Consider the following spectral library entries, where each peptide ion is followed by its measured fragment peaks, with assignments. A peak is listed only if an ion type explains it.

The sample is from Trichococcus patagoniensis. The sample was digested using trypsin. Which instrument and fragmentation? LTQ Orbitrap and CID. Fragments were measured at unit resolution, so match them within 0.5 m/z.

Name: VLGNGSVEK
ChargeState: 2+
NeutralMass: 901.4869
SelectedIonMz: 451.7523
mass_to_charge: [184.9, 213.0, 402.1, 442.9, 519.2, 633.2, 690.2, 756.2, 803.4]
int: [8, 15, 3, 7, 2, 3, 100, 1, 7]
annotation: ["a_2", "b_2", "y_8^2+", "p-H2O^2+", "y_5", "y_6", "y_7", "b_8", "y_8"]
Reliability: very high